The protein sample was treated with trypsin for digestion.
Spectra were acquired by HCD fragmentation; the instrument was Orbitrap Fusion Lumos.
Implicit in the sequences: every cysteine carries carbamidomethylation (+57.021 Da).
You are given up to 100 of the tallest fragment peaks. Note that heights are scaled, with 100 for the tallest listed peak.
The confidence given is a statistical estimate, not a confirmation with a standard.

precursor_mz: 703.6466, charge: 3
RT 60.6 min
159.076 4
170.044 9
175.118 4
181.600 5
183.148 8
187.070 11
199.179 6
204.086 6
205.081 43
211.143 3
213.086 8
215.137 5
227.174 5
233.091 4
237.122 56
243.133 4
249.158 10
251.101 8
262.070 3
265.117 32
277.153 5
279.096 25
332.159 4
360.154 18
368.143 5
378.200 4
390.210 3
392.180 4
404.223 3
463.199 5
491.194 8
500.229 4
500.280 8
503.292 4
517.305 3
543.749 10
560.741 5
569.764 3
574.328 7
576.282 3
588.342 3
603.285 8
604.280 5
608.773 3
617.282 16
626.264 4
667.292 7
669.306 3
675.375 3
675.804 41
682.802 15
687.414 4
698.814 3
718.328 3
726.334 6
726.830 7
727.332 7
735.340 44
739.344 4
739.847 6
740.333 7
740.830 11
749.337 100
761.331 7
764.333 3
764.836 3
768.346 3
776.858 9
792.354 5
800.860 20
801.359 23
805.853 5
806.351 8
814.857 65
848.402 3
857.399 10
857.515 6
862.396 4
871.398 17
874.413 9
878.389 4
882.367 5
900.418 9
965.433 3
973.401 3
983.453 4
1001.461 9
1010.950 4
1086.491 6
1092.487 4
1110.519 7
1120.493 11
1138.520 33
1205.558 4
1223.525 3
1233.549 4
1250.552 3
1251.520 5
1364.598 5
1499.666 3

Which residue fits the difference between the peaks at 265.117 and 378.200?
The gap equals 113.083 and corresponds to leucine or isoleucine (L/I), which has a residue mass of 113.084.

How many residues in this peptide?
Residues: 18.

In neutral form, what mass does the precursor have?
Neutral mass: 2107.918 Da; formula: (m/z − 1.00728) × 3.

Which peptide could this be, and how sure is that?
#1 TYLNGDHVTHPDFMLYDA | near certain, 99%

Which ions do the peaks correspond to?
205.081 y2, 368.143 y3, 265.117 b2, 378.200 b3, 900.418 b8, 1001.461 b9, 1138.520 b10, 569.764 b10 2+, 675.804 b12 2+, 749.337 b13 2+, 814.857 b14 2+, 871.398 b15 2+, 187.070 y2-H2O, 983.453 b9-H2O, 667.292 b12-NH3 2+, 740.333 b13-H2O 2+, 740.830 b13-NH3 2+, 805.853 b14-H2O 2+, 806.351 b14-NH3 2+, 862.396 b15-H2O 2+, 237.122 a2, 213.086 int. PD, 249.158 int. YL-CO, 251.101 int. YD-CO, 277.153 int. YL, 279.096 int. YD, 360.154 int. PDF, 392.180 int. LYD, 491.194 int. PDFM, 604.280 int. PDFML